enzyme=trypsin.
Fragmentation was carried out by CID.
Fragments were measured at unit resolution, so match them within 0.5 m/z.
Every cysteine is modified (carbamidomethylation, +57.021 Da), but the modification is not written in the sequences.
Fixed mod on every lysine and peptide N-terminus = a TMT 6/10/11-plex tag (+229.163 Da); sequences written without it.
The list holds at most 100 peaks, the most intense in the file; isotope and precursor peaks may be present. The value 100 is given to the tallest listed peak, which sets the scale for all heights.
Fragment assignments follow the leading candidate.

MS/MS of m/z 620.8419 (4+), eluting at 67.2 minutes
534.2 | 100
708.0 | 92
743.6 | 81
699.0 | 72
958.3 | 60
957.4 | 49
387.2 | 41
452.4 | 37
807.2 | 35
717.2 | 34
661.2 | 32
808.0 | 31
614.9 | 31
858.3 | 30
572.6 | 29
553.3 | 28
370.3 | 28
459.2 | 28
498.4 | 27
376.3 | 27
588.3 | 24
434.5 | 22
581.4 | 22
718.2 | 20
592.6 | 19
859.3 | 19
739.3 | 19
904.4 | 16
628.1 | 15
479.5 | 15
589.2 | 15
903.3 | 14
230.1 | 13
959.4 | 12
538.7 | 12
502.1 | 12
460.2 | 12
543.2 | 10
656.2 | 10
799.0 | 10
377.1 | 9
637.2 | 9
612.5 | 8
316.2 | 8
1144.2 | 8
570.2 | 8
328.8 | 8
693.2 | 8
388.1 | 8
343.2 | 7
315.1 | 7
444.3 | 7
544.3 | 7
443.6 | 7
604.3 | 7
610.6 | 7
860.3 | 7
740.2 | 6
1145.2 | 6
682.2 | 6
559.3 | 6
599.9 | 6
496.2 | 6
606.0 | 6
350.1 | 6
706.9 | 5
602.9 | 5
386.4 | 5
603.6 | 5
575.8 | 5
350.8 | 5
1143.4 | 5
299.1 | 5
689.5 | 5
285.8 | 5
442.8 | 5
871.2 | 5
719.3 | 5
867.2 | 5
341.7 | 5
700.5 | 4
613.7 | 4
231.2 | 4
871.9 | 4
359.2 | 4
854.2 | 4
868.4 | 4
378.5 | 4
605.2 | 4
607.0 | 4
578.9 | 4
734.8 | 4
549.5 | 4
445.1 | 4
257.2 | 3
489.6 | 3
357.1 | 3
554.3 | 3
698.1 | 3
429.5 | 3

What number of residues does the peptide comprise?
Length: 17 residues.

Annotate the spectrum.
y(3)	387.2
y(8)(2+)	592.6
y(9)(2+)	628.1
y(10)(2+)	708.0
y(11)(2+)	743.6
y(12)(2+)	807.2
y(12)(3+)	538.7
y(13)(3+)	581.4
b(1)	343.2
b(3)	553.3
b(5)(2+)	434.5
b(4)(2+) or y(3)-NH3	370.3
y(3)+i	388.1
b(3)+i	554.3

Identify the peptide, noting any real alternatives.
{"LPLWQQACADPNKIPDR": "99%"}

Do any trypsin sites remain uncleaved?
It contains 1, located after K13.

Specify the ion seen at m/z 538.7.
The peak at m/z 538.7 is assigned to y(12)(3+), which represents the last 12 residues (QACADPNKIPDR), charge 3+.

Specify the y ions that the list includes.
y3, y8, y9, y10, y11, y12 and y13.